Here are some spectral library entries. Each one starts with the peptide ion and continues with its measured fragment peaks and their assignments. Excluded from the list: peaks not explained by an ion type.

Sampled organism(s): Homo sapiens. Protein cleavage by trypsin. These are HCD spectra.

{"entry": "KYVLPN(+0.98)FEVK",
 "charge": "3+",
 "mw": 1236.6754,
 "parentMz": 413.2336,
 "mz_array": [102.055,120.081,129.103,136.076,147.113,213.087,229.118,246.183,263.104,357.210,360.156,363.237,367.691,373.223,374.211,375.227,391.236,392.145,489.200,504.319,522.293,637.318,734.378],
 "intensity_array": [11,100,52,33,56,39,17,60,12,11,11,11,42,18,11,12,77,18,15,83,43,81,24],
 "label": ["imm(E)","imm(F)","y1-H2O","imm(Y)","y1","internal-PN(+0.98)","internal-EV","y2","internal-N(+0.98)F","y3-H2O","internal-PN(+0.98)F","a3","y6^2","b3-H2O","b3-NH3","y3","b3","internal-N(+0.98)FE","internal-PN(+0.98)FE","b4","y4","y5","y6"]}
ID confidence: high, 99%

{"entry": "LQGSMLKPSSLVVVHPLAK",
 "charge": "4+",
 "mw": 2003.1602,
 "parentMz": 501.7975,
 "mz_array": [147.112,211.143,218.149,225.122,235.118,237.135,242.149,242.185,254.112,258.090,272.123,276.100,282.180,283.175,331.232,336.201,385.206,389.182,428.285,435.269,484.274,565.344,583.343,623.877,664.410,763.479,862.546,1246.752],
 "intensity_array": [8,9,21,16,9,7,17,8,8,13,8,13,14,10,10,13,11,9,100,7,12,31,7,8,39,65,30,10],
 "label": ["y1","internal-PL","y2","b2-NH3","internal-HP","internal-VH","b2","internal-LK","internal-PSS-H2O","internal-GSM-H2O","internal-PSS","internal-GSM","internal-PLA","y5^2","y3","internal-VVH","internal-PSSL","internal-GSML","y4","internal-VVVH","internal-PSSLV","y5","internal-PSSLVV","y12^2","y6","y7","y8","y12"]}
ID confidence: high, 99%